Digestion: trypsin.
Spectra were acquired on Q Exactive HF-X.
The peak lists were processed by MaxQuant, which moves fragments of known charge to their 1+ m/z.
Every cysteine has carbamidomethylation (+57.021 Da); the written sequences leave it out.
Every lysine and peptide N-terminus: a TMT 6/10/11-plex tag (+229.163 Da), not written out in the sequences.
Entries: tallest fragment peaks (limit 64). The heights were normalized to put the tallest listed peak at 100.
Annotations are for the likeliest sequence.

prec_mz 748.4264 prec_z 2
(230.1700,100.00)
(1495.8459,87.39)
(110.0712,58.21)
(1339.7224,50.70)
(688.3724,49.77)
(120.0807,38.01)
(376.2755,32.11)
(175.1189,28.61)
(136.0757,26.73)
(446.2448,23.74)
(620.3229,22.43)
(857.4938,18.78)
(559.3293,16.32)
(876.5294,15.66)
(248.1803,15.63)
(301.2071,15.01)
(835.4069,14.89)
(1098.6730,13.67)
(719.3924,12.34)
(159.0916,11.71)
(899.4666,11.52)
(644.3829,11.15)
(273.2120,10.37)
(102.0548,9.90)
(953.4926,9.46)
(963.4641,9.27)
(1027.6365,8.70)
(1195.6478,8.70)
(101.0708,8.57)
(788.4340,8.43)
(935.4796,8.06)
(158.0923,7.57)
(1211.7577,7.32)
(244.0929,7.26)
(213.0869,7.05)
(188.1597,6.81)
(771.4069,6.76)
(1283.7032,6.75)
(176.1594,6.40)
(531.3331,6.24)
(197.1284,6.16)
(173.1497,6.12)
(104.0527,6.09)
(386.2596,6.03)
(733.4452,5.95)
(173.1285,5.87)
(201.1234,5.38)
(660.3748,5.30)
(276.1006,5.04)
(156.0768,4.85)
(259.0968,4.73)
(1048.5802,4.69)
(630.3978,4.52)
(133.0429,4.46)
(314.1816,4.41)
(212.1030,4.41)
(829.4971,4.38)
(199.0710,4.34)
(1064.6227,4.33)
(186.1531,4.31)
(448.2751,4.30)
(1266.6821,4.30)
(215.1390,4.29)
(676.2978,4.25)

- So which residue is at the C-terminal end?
  Arginine, written R.

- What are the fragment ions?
  120.0807 immonium F, 158.0923 y1-NH3, 175.1189 y1, 230.1700 tag ion, 273.2120 a1, 301.2071 b1, 314.1816 y3-NH3, 448.2751 b2, 620.3229 b4, 630.3978 y6, 719.3924 b5, 876.5294 y8, 935.4796 b7-H2O, 953.4926 b7, 1048.5802 y10, 1195.6478 y11, 1495.8459 p

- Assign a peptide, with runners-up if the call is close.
  AFGDVFSVIGVR (0.99)